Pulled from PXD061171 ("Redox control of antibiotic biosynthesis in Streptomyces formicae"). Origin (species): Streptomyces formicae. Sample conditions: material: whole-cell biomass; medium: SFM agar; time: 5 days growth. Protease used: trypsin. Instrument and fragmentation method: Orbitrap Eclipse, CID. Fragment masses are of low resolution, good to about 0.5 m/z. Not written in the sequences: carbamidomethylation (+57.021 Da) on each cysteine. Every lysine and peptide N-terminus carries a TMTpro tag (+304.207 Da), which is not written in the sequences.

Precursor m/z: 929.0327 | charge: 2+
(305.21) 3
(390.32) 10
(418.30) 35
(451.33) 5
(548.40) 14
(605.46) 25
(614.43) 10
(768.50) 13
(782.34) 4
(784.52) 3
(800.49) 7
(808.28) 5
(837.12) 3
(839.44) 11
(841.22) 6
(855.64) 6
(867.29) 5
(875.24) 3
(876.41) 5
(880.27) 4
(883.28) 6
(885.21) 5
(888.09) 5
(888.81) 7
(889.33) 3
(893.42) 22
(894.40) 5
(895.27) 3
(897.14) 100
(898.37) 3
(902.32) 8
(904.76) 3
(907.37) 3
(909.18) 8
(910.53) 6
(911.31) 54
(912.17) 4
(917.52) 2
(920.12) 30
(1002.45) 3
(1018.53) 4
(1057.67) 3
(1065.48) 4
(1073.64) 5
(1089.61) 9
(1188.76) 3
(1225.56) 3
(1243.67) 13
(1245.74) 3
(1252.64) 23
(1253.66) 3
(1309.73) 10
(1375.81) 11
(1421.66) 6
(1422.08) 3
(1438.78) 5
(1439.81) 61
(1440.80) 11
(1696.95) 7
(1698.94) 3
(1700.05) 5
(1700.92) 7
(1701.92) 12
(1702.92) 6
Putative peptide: LPVWM(ox)AAYGPK
Assignment confidence: secure, 99%
Monoisotopic mass: 1856.0516 Da | Mass error: -0.4 ppm | Bond coverage: 9 of 10 | Neutral mass: 1856.051 Da
Fragment annotation: 390.32 [a_1] | 418.30 [b_1] | 451.33 [y_1] | 548.40 [y_2] | 605.46 [y_3] | 614.43 [b_3] | 768.50 [y_4] | 800.49 [b_4] | 839.44 [y_5] | 910.53 [y_6] | 920.12 [p-H2O 2+] | 1018.53 [b_6] | 1057.67 [y_7] | 1089.61 [b_7] | 1243.67 [y_8] | 1252.64 [b_8] | 1253.66 [b_8 M+1] | 1309.73 [b_9] | 1439.81 [y_10] | 1440.80 [y_10 M+1]